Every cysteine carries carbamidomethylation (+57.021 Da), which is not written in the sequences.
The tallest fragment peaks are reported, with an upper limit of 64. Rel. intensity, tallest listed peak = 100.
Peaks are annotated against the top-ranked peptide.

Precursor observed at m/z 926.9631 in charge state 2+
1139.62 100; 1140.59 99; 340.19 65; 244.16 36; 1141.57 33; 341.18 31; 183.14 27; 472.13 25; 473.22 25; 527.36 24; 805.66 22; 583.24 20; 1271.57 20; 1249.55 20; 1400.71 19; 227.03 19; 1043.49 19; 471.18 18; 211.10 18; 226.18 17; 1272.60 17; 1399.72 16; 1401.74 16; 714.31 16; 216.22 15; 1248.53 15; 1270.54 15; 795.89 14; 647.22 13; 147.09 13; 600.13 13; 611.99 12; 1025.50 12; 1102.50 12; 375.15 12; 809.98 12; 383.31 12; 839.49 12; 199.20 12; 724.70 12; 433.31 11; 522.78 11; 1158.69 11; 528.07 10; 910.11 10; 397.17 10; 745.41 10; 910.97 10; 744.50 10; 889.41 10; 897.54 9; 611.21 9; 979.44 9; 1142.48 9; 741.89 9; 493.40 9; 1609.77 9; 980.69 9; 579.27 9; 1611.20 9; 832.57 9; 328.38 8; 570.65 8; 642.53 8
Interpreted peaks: 147.09 -> y1, 244.16 -> y2, 375.15 -> y3, 472.13 -> y4, 1139.62 -> y11, 1270.54 -> y12, 1399.72 -> y13, 805.66 -> y15++, 583.24 -> b5, 714.31 -> b6, 1025.50 -> y10-NH3, 227.03 -> b2-NH3, 216.22 -> a2, 226.18 -> y2-H2O or b2-H2O, 1609.77 -> b15 or y15
Interpretation: NEPIEMPAEVTGLPMPK, 99%
Modifications: none | Calculated monoisotopic mass: 1851.9111 Da | Error: +0.3 ppm | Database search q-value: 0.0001 | Neutral mass: 1851.912 Da | Order not shown by the fragments: N1-E2, P3-I4, P7-L13

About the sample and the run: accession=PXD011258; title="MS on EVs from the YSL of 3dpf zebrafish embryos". This one is from Danio rerio. Sample details: material: extracellular vesicles. Digest: trypsin. Precursors were fragmented using HCD; instrument: LTQ Orbitrap. The fragment scans are low resolution (about ±0.5 m/z).